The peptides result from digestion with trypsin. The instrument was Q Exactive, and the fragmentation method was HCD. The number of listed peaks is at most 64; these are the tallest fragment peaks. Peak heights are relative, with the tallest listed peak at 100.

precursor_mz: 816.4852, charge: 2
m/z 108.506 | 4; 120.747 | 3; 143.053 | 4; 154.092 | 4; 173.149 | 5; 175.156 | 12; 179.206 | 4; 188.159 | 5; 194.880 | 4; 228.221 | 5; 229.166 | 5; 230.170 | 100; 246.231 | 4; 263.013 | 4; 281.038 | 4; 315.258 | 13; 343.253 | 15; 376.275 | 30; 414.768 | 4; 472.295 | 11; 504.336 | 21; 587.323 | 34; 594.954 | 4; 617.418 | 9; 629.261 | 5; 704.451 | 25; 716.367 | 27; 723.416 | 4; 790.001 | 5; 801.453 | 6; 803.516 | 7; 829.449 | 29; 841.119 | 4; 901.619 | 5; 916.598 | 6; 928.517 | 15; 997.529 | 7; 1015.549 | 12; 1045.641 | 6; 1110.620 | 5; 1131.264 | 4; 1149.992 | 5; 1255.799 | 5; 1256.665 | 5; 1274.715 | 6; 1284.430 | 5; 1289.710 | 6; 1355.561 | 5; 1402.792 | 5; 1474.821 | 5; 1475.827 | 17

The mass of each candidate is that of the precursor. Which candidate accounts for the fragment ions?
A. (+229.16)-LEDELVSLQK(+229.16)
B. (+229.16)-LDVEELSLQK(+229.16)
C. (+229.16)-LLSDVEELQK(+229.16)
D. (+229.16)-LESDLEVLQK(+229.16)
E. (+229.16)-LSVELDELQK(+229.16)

A - (+229.16)-LEDELVSLQK(+229.16).

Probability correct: 99%
Assigned peaks:
m/z 376.275: y1
m/z 504.336: y2
m/z 617.418: y3
m/z 704.451: y4
m/z 803.516: y5
m/z 916.598: y6
m/z 1045.641: y7
m/z 1289.710: y9
m/z 343.253: b1
m/z 472.295: b2
m/z 587.323: b3
m/z 716.367: b4
m/z 829.449: b5
m/z 928.517: b6
m/z 1015.549: b7
m/z 997.529: b7-H2O
m/z 1110.620: b8-H2O
m/z 315.258: a1
m/z 801.453: a5
m/z 230.170: cleaved tag